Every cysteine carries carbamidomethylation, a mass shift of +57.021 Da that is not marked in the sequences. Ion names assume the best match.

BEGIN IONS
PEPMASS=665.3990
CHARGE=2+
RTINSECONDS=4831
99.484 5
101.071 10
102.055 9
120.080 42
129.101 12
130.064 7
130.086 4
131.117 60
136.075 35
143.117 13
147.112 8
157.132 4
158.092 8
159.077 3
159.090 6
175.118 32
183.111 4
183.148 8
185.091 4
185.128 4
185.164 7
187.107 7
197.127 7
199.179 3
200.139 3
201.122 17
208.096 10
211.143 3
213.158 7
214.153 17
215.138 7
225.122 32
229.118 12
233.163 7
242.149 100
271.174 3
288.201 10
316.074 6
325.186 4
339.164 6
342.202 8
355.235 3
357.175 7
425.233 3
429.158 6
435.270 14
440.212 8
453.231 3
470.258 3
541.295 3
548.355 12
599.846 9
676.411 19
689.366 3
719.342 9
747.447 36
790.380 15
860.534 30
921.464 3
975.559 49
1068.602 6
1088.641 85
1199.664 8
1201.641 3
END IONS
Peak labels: 101.07 = Imm-Q | 120.08 = Imm-F | 157.13 = int LA-CO | 158.09 = y1-NH3 | 175.12 = y1 | 185.13 = int LA | 201.12 = int LD-CO | 214.15 = a2 | 225.12 = b2-NH3 | 229.12 = int LD | 242.15 = b2 | 271.17 = y2-NH3 | 288.20 = y2 | 342.20 = int LDL | 355.24 = b3 | 357.18 = int QLD | 435.27 = y3 | 453.23 = b4-NH3 | 470.26 = b4 | 548.36 = y4 | 599.85 = y10-H2O++ | 676.41 = y5 | 747.45 = y6 | 860.53 = y7 | 975.56 = y8 | 1088.64 = y9 | 1199.66 = y10-NH3
Interpretation: LQLDLAQIFLR
Confidence in the match: 99%
Molecular formula: C62H104N16O16 | Mass error: +1.4 ppm | Cleavages seen: 9 of 10 | Source protein: Tetratricopeptide SHNi-TPR domain-containing protein (PTTT1_LOCUS4168, A0A8J9SYD2) | Taxon: Phaeodactylum tricornutum | Measured neutral mass: 1328.783 Da | Stretches of unproven order: L1-Q2

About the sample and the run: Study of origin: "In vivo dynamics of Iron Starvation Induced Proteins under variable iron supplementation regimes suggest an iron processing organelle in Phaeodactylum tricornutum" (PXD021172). The sample was sourced from Phaeodactylum tricornutum. Sample conditions: material: cells. Protein digestion was performed with trypsin. Acquisition instrument: Q Exactive Plus.